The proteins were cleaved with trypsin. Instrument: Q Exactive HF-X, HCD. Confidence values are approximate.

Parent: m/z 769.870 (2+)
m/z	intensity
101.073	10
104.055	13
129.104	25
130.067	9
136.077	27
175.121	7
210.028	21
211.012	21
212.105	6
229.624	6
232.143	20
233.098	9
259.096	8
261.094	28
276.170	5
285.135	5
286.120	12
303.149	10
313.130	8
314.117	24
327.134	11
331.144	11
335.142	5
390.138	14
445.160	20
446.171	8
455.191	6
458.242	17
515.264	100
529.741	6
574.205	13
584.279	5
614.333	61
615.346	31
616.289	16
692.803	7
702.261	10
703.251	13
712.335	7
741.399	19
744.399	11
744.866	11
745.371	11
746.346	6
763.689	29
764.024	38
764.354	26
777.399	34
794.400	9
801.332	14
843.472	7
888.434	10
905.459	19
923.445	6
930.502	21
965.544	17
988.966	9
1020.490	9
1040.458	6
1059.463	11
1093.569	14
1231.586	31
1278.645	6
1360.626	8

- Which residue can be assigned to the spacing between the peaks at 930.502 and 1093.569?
  The gap comes to 163.067. The residue that fits is tyrosine (Y), residue mass 163.063.

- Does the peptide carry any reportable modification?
  Modifications to report: none.

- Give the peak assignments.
  immonium Q at 101.073; immonium M at 104.055; immonium Y at 136.077; y_1+ at 175.121; a_2+ at 233.098; b_2+ at 261.094; y_2+ at 276.170; b_4+ at 446.171; y_5+ at 615.346; y_6+ at 744.399; y_7+ at 843.472; y_8+ at 930.502; y_9+ at 1093.569; y_11+ at 1278.645

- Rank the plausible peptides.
  MEGQYSVEPIETR (high)

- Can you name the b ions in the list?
  b2 and b4.

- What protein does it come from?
  Formamidopyrimidine-DNA glycosylase (mutM, A0AB35FYA2, Leuconostoc gelidum), residues 76 to 88.

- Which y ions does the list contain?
  y1, y2, y5, y6, y7, y8, y9 and y11.

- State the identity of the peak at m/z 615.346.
  m/z 615.346 is assigned as y_5+, that is, the last 5 residues (PIETR), charge 1+.